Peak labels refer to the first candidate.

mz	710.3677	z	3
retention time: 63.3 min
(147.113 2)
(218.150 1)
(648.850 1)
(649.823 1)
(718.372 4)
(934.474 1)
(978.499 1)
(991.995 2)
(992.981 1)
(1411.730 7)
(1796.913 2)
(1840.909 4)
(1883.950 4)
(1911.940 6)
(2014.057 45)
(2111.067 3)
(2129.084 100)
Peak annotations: 147.113 -> y1, 218.150 -> y2, 718.372 -> y8, 2014.057 -> y20, 649.823 -> b12++, 1411.730 -> b13, 1840.909 -> b18, 1911.940 -> b19, 991.995 -> b20++, 1883.950 -> a19, 2129.084 -> precursor
Candidate: DWRGGRGASQNIIPSSTGAAK
Confidence: high
Modifications: none | Chemical formula: C89H145N31O30 | Theoretical neutral mass: 2128.0774 Da | Mass error: +1.8 ppm | Share of listed intensity explained: 94% | Stretches of unproven order: W2-I12, P14-G18

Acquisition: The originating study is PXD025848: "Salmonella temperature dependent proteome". In terms of species, the sample is from Salmonella enterica subsp. enterica serovar Typhimurium str. 14028S. Experimental condition: strain: 14028s (NCTC 12023); genotype: wild type; material: whole cell lysate; treatment: growth temperature 20 °C; medium: LB medium. Protein cleavage by trypsin. MS instrument: Q Exactive.